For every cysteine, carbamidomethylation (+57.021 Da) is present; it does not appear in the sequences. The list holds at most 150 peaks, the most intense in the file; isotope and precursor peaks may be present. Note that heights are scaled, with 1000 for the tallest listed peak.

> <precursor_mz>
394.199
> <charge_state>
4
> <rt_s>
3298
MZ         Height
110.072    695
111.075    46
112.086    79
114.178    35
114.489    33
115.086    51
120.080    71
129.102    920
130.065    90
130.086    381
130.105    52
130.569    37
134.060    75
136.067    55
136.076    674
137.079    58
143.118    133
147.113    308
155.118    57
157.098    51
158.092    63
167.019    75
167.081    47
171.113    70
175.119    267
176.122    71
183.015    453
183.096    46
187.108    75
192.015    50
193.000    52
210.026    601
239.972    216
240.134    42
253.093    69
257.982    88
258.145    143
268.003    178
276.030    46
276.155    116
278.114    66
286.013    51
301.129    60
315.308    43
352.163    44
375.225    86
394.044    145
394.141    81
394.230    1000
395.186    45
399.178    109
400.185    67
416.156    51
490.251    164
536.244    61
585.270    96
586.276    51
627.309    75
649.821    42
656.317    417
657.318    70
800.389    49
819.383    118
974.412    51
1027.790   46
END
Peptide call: KPTRWDYHDVEK - 90%
Modified residues: none
Formula: C71H104N20O21
Calculated mass: 1572.7685 Da
Explained intensity: 47%
Protein match: Uncharacterized protein (LtaPh_2409100, A0A640KI98)
Fragment matches: y1 at 147.113, y2 at 276.155, y3 at 375.225, y4 at 490.251, y5 at 627.309, b10^2 at 649.821, y1-H2O at 129.102, y1-NH3 at 130.086, y2-H2O at 258.145, int HDV at 352.163, int DYH at 416.156, int PTRWD at 656.317, int PTRWDY at 819.383, H immonium at 110.072, R-NH3 immonium at 112.086, Y immonium at 136.076, H immonium isotope at 111.075, y1-H2O isotope at 130.105, Y immonium isotope at 137.079, int PTRWD isotope at 657.318

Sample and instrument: The study covers Leishmania tarentolae and Trypanosoma cruzi cruzi. Digestion: trypsin. Precursors were fragmented using HCD; instrument: Q Exactive.